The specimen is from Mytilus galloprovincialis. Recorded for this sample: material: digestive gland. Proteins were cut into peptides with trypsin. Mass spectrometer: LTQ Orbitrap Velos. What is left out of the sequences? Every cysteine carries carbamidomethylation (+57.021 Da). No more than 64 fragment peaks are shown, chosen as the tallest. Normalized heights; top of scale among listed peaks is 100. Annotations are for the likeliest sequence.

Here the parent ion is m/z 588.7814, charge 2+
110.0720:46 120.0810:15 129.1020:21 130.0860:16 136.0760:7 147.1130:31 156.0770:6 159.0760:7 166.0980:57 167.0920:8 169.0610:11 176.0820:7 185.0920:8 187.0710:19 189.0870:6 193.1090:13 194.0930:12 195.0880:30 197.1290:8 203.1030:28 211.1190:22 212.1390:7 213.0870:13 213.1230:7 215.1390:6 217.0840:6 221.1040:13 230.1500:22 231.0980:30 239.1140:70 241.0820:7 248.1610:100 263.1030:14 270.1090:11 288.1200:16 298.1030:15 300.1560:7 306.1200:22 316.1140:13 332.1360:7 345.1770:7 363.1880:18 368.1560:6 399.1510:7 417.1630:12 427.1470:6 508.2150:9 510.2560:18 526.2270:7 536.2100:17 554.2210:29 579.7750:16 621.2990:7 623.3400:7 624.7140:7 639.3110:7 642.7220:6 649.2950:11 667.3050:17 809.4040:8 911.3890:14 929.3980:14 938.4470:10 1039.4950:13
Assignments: 147.1130 [y1 +K], 248.1610 [y2 +T], 363.1880 [y3 +D], 510.2560 [y4 +F], 623.3400 [y5 +I], 809.4040 [y7 +GE], 938.4470 [y8 +E], 1039.4950 [y9 +T], 239.1140 [b2 +HT], 368.1560 [b3 +E], 554.2210 [b5 +GE], 667.3050 [b6 +I], 929.3980 [b8 +FD], 129.1020 [y1-H2O], 130.0860 [y1-NH3], 230.1500 [y2-H2O], 345.1770 [y3-H2O], 221.1040 [b2-H2O], 536.2100 [b5-H2O], 649.2950 [b6-H2O], 911.3890 [b8-H2O], 211.1190 [a2], 526.2270 [a5], 639.3110 [a6], 579.7750 [precursor-H2O^2], 159.0760 [internal EG-CO], 169.0610 [internal EG-H2O], 187.0710 [internal EG], 189.0870 [internal DT-CO], 203.1030 [internal TE-CO], 213.0870 [internal TE-H2O], 217.0840 [internal DT], 231.0980 [internal TE], 263.1030 [internal FD], 270.1090 [internal TEG-H2O], 288.1200 [internal TEG], 298.1030 [internal EGE-H2O], 300.1560 [internal GEI], 316.1140 [internal EGE], 417.1630 [internal TEGE], 110.0720 [Imm-H], 120.0810 [Imm-F]
Leading candidate: HTEGEIFDTK, very strong
Formula: C51H77N13O19 | Calculated monoisotopic mass: 1175.5459 Da | Precursor error: +2.0 ppm | Share of listed intensity explained: 76% | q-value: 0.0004 | Neutral mass: 1175.548 Da